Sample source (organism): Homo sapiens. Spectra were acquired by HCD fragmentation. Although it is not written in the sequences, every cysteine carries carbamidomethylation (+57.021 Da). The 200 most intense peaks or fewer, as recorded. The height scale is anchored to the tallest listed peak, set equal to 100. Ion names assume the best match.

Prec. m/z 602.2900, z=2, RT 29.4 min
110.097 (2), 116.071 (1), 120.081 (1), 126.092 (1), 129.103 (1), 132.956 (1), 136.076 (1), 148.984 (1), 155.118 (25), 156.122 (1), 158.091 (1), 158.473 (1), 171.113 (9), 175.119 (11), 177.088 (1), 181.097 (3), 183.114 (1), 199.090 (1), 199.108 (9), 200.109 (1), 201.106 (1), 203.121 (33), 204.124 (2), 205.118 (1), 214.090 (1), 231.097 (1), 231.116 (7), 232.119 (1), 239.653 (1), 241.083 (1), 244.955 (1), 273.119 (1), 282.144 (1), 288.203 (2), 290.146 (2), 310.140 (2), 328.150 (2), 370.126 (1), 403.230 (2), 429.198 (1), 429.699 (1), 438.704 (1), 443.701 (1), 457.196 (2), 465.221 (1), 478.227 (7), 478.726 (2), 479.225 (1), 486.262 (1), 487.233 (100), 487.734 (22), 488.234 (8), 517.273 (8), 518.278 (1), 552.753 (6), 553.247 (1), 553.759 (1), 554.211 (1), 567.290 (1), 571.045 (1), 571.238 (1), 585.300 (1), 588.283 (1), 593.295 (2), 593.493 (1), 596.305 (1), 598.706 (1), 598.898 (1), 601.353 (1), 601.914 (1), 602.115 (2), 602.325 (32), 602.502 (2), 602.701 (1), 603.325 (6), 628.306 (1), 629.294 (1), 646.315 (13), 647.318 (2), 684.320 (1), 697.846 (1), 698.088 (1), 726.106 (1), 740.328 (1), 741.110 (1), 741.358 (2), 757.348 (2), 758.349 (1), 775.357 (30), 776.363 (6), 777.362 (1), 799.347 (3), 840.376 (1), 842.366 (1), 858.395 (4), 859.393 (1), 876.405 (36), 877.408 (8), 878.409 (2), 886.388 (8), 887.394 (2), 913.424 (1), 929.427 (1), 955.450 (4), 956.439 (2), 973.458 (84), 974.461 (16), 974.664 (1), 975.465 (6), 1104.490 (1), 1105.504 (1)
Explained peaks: 175.119 (y1), 290.146 (y2), 403.230 (y3), 517.273 (y4), 646.315 (y5), 775.357 (y6), 876.405 (y7), 438.704 (y7²⁺), 973.458 (y8), 487.233 (y8²⁺), 1104.490 (y9), 552.753 (y9²⁺), 231.116 (b2), 158.091 (y1-NH3), 273.119 (y2-NH3), 628.306 (y5-H2O), 629.294 (y5-NH3), 757.348 (y6-H2O), 858.395 (y7-H2O), 429.699 (y7-H2O²⁺), 955.450 (y8-H2O), 956.439 (y8-NH3), 478.227 (y8-H2O²⁺), 203.121 (a2), 171.113 (internal PT-CO), 181.097 (internal PT-H2O), 199.108 (internal PT), 231.097 (internal TE), 310.140 (internal PTE-H2O), 328.150 (internal PTE), 457.196 (internal PTEE), 571.238 (internal PTEEN), 684.320 (internal PTEENI), 200.109 (internal PT+i), 204.124 (a2+i), 232.119 (b2+i), 478.726 (y8-H2O²⁺+i), 479.225 (y8-H2O²⁺+2i), 487.734 (y8²⁺+i), 488.234 (y8²⁺+2i), 518.278 (y4+i), 647.318 (y5+i), 758.349 (y6-H2O+i), 776.363 (y6+i), 777.362 (y6+2i), 859.393 (y7-H2O+i), 877.408 (y7+i), 878.409 (y7+2i), 974.461 (y8+i), 975.465 (y8+2i)
Peptide: VMPTEENIDR
Posterior probability: 99%
Molecular formula: C49H82N14O19S | Share of listed intensity explained: 81% | Cleavages seen: 9 of 9